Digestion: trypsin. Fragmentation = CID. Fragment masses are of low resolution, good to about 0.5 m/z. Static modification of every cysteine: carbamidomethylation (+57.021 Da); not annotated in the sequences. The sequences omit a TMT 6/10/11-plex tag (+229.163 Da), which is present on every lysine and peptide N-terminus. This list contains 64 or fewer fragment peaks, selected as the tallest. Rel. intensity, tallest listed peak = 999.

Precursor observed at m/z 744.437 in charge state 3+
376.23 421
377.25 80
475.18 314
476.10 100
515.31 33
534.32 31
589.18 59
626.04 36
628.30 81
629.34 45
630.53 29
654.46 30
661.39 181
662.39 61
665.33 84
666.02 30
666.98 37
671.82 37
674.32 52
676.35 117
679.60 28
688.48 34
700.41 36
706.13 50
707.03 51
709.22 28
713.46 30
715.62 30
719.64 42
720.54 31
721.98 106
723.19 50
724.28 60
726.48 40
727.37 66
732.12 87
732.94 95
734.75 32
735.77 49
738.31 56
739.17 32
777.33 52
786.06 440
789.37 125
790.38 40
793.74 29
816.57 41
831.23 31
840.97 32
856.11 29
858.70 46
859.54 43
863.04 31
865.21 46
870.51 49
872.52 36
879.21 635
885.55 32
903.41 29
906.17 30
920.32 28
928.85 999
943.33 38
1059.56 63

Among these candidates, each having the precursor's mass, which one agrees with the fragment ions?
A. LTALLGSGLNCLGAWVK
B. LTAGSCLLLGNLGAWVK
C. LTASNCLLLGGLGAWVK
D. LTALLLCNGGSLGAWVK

Option: A; peptide: LTALLGSGLNCLGAWVK. Matched b and y ions by option: 11 for A, 8 for B, 7 for C and 8 for D.

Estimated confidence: very strong, 99%
Explained peaks: 376.23 = y1 | 475.18 = y2 | 661.39 = y3 | 732.12 = y4 | 789.37 = y5 | 515.31 = b3 | 628.30 = b4 | 665.33 = b11++ | 721.98 = b12++ | 786.06 = b14++ | 879.21 = b15++ | 928.85 = b16++ | 377.25 = y1 M+1 | 476.10 = y2 M+1 | 662.39 = y3 M+1 | 790.38 = y5 M+1